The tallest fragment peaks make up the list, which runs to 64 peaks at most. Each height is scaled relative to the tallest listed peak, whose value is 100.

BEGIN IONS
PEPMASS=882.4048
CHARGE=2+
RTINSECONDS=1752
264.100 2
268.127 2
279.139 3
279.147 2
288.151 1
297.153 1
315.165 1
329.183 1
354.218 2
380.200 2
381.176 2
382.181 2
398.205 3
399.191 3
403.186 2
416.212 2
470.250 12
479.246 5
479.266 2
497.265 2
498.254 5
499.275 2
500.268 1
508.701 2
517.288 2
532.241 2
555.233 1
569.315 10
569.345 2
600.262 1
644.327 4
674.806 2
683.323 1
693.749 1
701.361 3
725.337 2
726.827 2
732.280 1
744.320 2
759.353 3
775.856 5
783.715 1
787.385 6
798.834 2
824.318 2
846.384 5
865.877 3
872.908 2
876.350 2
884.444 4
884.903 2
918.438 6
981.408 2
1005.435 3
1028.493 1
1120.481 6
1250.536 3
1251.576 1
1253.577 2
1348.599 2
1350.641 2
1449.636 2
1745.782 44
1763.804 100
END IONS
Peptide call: QSVTVEDSMSMVHASR
Confidence in the match: 99%
Modifications: none; Molecular formula: C70H118N22O27S2; Cleavages seen: 8 of 15; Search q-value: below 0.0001; Source protein: NAD-dependent formate dehydrogenase alpha subunit (CCNA_01301, A0A0H3C930); Position in protein: 522-537; Organism: Caulobacter vibrioides
Fragment ions: 297.153 (b3-H2O) | 315.165 (b3) | 398.205 (b4-H2O) | 399.191 (b4-NH3) | 416.212 (b4) | 470.250 (y4) | 497.265 (b5-H2O) | 498.254 (b5-NH3) | 569.315 (y5) | 644.327 (b6) | 674.806 (y12 2+) | 683.323 (y6-NH3) | 725.337 (y13 2+) | 759.353 (b7) | 787.385 (y7) | 846.384 (b8) | 918.438 (y8) | 1120.481 (y10) | 1348.599 (y12) | 1449.636 (y13) | 1763.804 (p)

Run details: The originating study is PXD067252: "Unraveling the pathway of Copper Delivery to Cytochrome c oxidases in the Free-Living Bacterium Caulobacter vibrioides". Sample source (organism): Caulobacter vibrioides NA1000. The sample: strain: NA1000; material: whole cells. Protein cleavage by trypsin. Mass spectrometer: timsTOF Pro.